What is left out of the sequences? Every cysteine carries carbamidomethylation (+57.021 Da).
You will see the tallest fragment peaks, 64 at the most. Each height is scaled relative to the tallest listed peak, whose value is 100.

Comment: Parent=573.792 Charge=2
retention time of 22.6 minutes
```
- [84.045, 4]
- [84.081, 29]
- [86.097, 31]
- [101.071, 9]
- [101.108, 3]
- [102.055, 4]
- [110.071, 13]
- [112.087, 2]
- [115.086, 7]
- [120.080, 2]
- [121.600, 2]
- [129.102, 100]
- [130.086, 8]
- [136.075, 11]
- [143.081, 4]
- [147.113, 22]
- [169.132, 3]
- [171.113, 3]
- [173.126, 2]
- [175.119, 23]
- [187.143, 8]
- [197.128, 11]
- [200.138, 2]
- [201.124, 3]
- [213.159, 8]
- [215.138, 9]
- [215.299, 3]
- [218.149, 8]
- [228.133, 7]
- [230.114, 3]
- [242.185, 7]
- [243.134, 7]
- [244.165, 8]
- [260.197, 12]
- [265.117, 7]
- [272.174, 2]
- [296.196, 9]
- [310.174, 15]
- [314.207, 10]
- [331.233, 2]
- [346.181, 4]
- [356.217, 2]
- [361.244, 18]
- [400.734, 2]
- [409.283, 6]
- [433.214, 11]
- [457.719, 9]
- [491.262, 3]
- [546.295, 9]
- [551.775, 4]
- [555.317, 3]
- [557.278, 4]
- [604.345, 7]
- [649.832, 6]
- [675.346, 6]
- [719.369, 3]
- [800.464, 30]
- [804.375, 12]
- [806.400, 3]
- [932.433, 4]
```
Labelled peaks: 175.119 [y1]; 346.181 [y3]; 433.214 [y4]; 546.295 [y5]; 675.346 [y6]; 804.375 [y7]; 932.433 [y8]; 215.138 [b2]; 457.719 [y8-H2O++]; 197.128 [b2-H2O]; 187.143 [a2]; 84.045 [imm. E-H2O]; 86.097 [imm. L/I]; 101.071 [imm. Q]; 102.055 [imm. E]; 112.087 [imm. R-NH3]
Suggested sequence: LTQEEISGNR, confident
Formula: C46H79N15O19; Monoisotopic mass: 1145.5677 Da; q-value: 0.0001; Neutral mass: 1145.569 Da; Residues the ladder does not order: L1-T2, G8-N9

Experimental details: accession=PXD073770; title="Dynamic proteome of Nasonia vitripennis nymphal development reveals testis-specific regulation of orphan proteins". Material from Nasonia vitripennis was analysed. Enzymatic digestion was performed using trypsin. Data acquired on Q Exactive HF.